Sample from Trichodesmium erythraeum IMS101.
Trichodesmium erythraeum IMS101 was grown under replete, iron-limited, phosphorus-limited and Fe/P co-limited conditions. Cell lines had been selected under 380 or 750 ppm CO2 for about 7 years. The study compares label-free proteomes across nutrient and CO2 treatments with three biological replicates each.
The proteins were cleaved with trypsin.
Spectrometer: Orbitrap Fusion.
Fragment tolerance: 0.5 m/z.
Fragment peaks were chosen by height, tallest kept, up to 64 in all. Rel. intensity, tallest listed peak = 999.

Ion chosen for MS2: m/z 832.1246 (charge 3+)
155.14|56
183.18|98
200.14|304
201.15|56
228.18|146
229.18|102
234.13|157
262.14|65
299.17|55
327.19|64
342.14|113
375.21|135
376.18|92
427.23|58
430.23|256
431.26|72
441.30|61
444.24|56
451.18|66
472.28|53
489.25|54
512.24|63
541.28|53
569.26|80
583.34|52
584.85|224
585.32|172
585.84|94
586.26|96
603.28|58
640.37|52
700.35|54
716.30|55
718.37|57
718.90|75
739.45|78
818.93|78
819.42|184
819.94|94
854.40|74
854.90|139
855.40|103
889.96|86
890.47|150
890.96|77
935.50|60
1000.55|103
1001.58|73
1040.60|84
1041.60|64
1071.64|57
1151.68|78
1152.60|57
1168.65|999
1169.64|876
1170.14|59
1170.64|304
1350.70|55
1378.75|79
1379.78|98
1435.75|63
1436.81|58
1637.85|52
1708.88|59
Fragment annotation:
234.13	y2 +SK
430.23	y4 +PV
640.37	y6 +PI
1000.55	y9 +GFR
1071.64	y10 +A
1168.65	y11 +P
584.85	y11^2
1378.75	y13 +PI
1435.75	y14 +G
718.90	y14^2
819.42	y17^2 +GGS
854.90	y18^2 +A
890.47	y19^2 +A
228.18	b2 +NL
375.21	b3 +F
489.25	b4 +N
603.28	b5 +N
716.30	b6 +L
1151.68	y11-NH3
200.14	a2
431.26	y4 iso1
1001.58	y9 iso1
1152.60	y11-NH3 iso1
1169.64	y11 iso1
1436.81	y14 iso1
Sequence: NLFNNLAAGGSGPIPAGFRPIPVSK
Confidence: confident, 99%
Mods: none; Chemical formula: C114H180N32O31; Mass error: +1.1 ppm; Explained intensity: 59%; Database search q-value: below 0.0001; Source protein: Phycobiliprotein ApcE (Tery_2210, Q112Y5); Protein positions: 131-155; Taxon: Trichodesmium erythraeum; Observed mass: 2493.352 Da; Residues the ladder does not order: N1-L2, G9-S11, P13-I14, G17-R19, P20-I21, P22-V23, S24-K25